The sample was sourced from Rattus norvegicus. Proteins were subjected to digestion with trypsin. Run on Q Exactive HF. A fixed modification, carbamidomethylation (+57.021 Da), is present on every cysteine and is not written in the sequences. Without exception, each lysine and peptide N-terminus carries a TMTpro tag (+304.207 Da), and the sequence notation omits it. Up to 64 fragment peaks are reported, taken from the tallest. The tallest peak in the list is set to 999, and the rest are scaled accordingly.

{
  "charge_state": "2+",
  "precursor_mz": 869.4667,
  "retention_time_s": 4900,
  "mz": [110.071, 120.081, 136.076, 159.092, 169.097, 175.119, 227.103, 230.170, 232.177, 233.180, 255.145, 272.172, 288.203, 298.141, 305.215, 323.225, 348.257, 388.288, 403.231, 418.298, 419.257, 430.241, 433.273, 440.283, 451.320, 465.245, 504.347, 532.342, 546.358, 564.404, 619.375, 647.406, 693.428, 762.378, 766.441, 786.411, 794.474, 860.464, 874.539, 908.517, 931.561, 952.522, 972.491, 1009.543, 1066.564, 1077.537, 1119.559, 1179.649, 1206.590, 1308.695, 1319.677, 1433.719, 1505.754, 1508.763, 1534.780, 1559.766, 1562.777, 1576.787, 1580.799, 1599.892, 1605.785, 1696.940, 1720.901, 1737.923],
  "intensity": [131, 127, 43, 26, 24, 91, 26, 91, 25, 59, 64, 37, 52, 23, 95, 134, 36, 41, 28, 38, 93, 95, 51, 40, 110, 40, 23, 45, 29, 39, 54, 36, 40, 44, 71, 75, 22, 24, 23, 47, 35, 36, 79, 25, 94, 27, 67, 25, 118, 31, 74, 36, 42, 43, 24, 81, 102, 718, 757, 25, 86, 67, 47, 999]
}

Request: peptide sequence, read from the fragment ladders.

For the precursor at m/z 869.4667 in charge state 2+, the neutral mass is 1736.919 Da.

y ions: C-terminus first, starting mass water plus a proton (19.018):
y1 175.119: +156.101 = R
y2 272.172: +97.053 = P
y4 430.241: +158.069 = maybe A + S, or G + T; order not shown
y ion 786.411: +356.170 = an unassigned stretch
y ion 972.491: +186.080 = W
y ion 1119.559: +147.068 = F
y ion 1206.590: +87.031 = S
y ion 1319.677: +113.087 = L/I
From the last y ion to the intact peptide (MH+): 418.25 = N with the terminal +304.21

b ions: N-terminus first, starting mass one proton (1.007):
b1 419.257: +418.250 = N with the terminal +304.21
b2 532.342: +113.085 = L/I
b3 619.375: +87.033 = S
b4 766.441: +147.066 = F
b5 952.522: +186.081 = W
b6 1009.543: +57.021 = G
b7 1066.564: +57.021 = G
b8 1179.649: +113.085 = L/I
b9 1308.695: +129.046 = E

Partial sequence: NLSFWGGLE<gap 158.069>PR. L stands for leucine or isoleucine, which have the same mass.

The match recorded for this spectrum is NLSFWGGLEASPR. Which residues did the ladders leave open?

AS weighs 158.069, for the gap of 158.069.
Whole peptide: calculated 1736.917 Da, measured 1736.919.

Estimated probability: 0.99
Peak labels: 175.119 -> y1, 272.172 -> y2, 430.241 -> y4, 786.411 -> y8, 972.491 -> y9, 1119.559 -> y10, 1206.590 -> y11, 1319.677 -> y12, 419.257 -> b1, 532.342 -> b2, 619.375 -> b3, 766.441 -> b4, 952.522 -> b5, 1009.543 -> b6, 1066.564 -> b7, 1179.649 -> b8, 1308.695 -> b9, 255.145 -> y2-17, 504.347 -> a2, 860.464 -> precursor-18(2+), 1737.923 -> precursor, 120.081 -> imm. F, 159.092 -> imm. W, 305.215 -> intact tag